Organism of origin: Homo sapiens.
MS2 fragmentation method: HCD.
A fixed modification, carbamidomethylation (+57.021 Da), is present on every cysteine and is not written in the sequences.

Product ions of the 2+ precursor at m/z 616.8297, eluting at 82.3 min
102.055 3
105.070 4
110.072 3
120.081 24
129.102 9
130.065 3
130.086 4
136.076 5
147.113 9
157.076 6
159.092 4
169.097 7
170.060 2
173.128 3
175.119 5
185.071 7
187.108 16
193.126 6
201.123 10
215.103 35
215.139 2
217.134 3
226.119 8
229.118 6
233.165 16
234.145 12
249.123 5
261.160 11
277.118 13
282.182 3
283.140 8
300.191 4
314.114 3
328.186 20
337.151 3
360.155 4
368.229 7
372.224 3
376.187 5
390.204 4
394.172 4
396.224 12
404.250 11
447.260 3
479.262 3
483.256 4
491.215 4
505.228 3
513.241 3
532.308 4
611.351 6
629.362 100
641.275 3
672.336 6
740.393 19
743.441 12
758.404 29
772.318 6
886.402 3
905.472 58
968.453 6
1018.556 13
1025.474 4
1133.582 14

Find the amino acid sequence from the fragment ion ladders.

Taking the precursor at m/z 616.8297 with its charge of 2+, we get a neutral mass of 1231.645 Da.

The y-ion series, read from the C-terminus, with a start of 19.018 (water plus a proton):
y1 147.113: +128.095 = K
y2 234.145: +87.032 = S
y4 404.250: +170.105 = a gap that fits A + V, or G + L/I (order open)
y5 532.308: +128.058 = Q
y6 629.362: +97.054 = P
y7 758.404: +129.042 = E
y8 905.472: +147.068 = F
y9 1018.556: +113.084 = L/I
y10 1133.582: +115.026 = D
Whole peptide (MH+) minus the last y ion: 99.07 = V

b series, reading in from the N-terminus, initial value a proton (1.007):
b2 215.103: +214.096 = a gap that fits D + V (order open)
b3 328.186: +113.083 = L/I

Partial sequence: VDLFEPQ[170.105 Da]SK. L = Leu or Ile.

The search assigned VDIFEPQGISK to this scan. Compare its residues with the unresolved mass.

170.105: GI, 170.106 by calculation
The whole peptide comes to 1231.645 Da, against 1231.645 measured.

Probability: 0.99
Peak identities: y6 (629.362), y8 (905.472), b2 (215.103), y7 (758.404), F immonium (120.081), b3 (328.186), y7-H2O (740.393), a2 (187.108), int(IF-CO) (233.165), y10 (1133.582), int(FE) (277.118), y9 (1018.556), y2 (234.145), int(PQGI) (396.224), y4 (404.250), int(IF) (261.160), int(IS) (201.123), y1 (147.113), y1-H2O (129.102), int(PQ) (226.119), int(PQG) (283.140), int(DI) (229.118), y6-H2O (611.351), int(DIF) (376.187), int(FE-CO) (249.123), y1-NH3 (130.086), int(IFE) (390.204), a3 (300.191), y5 (532.308), int(PQGIS) (483.256), E immonium (102.055), int(IS-CO) (173.128), int(DIFE) (505.228)